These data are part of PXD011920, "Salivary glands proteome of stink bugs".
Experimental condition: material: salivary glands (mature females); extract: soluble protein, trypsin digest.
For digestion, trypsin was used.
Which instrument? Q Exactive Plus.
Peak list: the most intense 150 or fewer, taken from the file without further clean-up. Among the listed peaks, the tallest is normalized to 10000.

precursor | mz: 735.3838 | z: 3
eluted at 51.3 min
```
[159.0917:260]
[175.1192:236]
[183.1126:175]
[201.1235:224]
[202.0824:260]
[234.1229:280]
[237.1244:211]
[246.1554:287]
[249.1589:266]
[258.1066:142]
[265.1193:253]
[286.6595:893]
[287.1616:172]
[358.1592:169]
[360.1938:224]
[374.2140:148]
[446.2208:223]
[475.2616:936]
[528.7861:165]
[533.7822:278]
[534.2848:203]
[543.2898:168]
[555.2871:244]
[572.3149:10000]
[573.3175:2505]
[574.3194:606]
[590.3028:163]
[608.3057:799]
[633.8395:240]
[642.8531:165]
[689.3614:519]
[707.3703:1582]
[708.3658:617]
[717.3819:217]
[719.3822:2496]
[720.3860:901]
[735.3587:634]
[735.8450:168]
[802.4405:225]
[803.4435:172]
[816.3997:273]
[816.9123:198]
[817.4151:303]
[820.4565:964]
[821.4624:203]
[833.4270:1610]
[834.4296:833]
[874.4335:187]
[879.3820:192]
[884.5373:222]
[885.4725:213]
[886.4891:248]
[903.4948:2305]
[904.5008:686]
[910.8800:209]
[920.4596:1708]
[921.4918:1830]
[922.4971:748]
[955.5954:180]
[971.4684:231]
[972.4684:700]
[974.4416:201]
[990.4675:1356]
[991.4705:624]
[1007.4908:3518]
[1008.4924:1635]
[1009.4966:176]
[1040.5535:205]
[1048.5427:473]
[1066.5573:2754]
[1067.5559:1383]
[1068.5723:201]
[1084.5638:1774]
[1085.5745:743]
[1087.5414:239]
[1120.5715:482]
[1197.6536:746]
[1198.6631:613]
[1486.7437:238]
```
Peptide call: EEVLHVLTYISSNFPTQAR [very strong, 99%]
Modifications: none
Molecular formula: C99H154N26O31
Calculated monoisotopic mass: 2203.1273 Da
Precursor error: +1.0 ppm
Matched intensity: 88%
Neutral mass: 2203.130 Da
Residues whose order the peaks leave open: E1-V3, L4-H5
Fragment assignments: 572.3149 (y5); 1007.4908 (y9); 1066.5573 (b9-H2O); 573.3175 (y5 iso1); 719.3822 (y6); 903.4948 (b8-H2O); 921.4918 (b8); 1084.5638 (b9); 920.4596 (y8); 1008.4924 (y9 iso1); 833.4270 (y7); 707.3703 (b6); 1067.5559 (b9-H2O iso1); 990.4675 (y9-NH3); 820.4565 (b7); 475.2616 (y4); 720.3860 (y6 iso1); 286.6595 (y5++); 834.4296 (y7 iso1); 608.3057 (b5); 922.4971 (b8 iso1); 1197.6536 (b10); 1085.5745 (b9 iso1); 904.5008 (b8-H2O iso1); 991.4705 (y9-NH3 iso1); 1198.6631 (b10 iso1); 574.3194 (y5 iso2); 689.3614 (b6-H2O); 1120.5715 (y10); 817.4151 (b14++ iso1); 246.1554 (y2); 533.7822 (b9-H2O++); 816.3997 (y7-NH3); 202.0824 (internal SN); 265.1193 (internal TY); 555.2871 (y5-NH3); 633.8395 (b11-H2O++); 175.1192 (y1); 971.4684 (b17-NH3++); 802.4405 (b7-H2O); 201.1235 (internal IS); 360.1938 (y6++); 237.1244 (internal TY-CO); 534.2848 (b9-H2O++ iso1); 821.4624 (b7 iso1); 816.9123 (b14++); 1009.4966 (y9 iso2); 183.1126 (internal IS-H2O); 803.4435 (b7-H2O iso1); 287.1616 (y5++ iso1); 358.1592 (b3); 642.8531 (b11++); 374.2140 (y3)